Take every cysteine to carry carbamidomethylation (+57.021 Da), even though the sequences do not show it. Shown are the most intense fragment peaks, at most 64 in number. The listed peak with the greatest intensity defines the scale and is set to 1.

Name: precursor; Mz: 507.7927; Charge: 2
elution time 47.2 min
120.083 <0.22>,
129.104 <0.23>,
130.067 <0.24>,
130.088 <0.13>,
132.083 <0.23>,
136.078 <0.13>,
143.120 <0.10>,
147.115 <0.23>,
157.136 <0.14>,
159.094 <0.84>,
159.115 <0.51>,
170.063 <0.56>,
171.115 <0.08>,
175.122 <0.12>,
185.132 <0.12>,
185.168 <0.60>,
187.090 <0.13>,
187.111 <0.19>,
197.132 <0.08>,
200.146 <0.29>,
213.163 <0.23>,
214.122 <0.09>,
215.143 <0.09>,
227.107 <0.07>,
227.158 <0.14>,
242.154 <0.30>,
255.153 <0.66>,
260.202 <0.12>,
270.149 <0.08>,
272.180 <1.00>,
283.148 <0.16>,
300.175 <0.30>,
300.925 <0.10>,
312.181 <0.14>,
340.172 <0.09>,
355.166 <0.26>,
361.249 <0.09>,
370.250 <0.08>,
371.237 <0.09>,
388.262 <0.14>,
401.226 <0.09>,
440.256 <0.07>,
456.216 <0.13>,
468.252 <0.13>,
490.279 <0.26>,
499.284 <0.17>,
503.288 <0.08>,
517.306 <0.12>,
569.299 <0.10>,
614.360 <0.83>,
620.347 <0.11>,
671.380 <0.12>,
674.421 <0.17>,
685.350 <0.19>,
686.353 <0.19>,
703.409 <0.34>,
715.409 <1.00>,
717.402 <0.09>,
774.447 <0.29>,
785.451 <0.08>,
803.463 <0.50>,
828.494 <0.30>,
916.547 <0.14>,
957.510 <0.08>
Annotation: y1 +K 147.115, y2 +L 260.202, y3 +Q 388.262, y4 +E 517.306, y5 +P 614.360, y6 +T 715.409, y7 +L 828.494, b2 +WL 300.175, b3 +T 401.226, y1-H2O 129.104, y1-NH3 130.088, y3-H2O 370.250, y3-NH3 371.237, a2 272.180, precursor-NH3^2 499.284, int(PEQ) 355.166, int(TPEQ) 456.216, int(PEQL) 468.252, immonium W 159.094
Assignment: WLTPEQLK (prob. 99%)
Formula: C48H75N11O13
Calculated mass: 1013.5546 Da
Error: +16.0 ppm
Matched intensity: 41%
From protein: 1-deoxy-D-xylulose-5-phosphate synthase (dxs, A0A2X0QWQ0)
Location: 7-14
Precursor neutral mass: 1013.571 Da
Residues the ladder does not order: none
Likely also present: VLEAIETLK [z=2] - b2 213.163, y3 361.249, y6 674.421, y7 803.463, y8 916.547

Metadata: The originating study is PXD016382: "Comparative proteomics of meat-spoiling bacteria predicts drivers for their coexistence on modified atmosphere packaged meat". Conditions of this sample: material: bacterial cells; medium: meat simulation medium; time: exponential growth phase. Digestion was done with trypsin. Instrument: Q Exactive HF-X (fragmentation by HCD).